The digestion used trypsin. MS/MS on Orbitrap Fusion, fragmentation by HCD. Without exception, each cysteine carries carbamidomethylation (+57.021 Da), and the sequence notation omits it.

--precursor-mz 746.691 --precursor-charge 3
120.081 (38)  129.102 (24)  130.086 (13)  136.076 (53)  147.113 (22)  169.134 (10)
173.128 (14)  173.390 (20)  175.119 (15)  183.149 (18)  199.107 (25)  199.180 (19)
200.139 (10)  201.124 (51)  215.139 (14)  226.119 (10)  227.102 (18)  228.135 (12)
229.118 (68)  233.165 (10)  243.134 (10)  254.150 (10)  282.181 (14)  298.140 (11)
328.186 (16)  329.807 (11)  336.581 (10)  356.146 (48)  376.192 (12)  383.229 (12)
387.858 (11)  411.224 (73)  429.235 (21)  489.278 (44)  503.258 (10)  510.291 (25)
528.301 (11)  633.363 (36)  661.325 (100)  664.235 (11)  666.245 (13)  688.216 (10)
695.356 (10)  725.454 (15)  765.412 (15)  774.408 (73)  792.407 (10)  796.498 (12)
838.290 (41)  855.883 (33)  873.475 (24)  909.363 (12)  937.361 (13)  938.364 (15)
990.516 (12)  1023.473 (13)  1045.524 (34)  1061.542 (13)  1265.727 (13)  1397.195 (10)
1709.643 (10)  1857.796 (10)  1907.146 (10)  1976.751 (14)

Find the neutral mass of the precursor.
2237.051 Da, from (m/z − 1.00728) × 3.

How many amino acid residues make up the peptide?
Its length is 20 residues.

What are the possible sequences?
VEVTVPEEYM[Oxidation]GDVIGDINSR (confidence 99%)

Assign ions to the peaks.
immonium Y: 136.076
y1: 175.119
internal PE-28: 199.107
internal IN-28: 200.139
a2: 201.124
internal PE: 227.102
internal IN: 228.135
b2: 229.118
b3: 328.186
internal PEE: 356.146
y3: 376.192
b4-18: 411.224
b4: 429.235
y4: 489.278
b5-18: 510.291
b5: 528.301
y6: 661.325
internal PEEYM[Oxidation]: 666.245
y7: 774.408
y15^2+: 855.883
y8: 873.475
y10: 1045.524

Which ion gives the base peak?
You are looking at y6 at m/z 661.325, which corresponds to the last 6 residues (GDINSR), charge 1+.

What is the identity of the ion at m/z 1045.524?
m/z 1045.524 represents y10, namely the last 10 residues (GDVIGDINSR), charge 1+.

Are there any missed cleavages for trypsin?
Missed cleavages: none.

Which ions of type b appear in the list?
b2, b3, b4 and b5.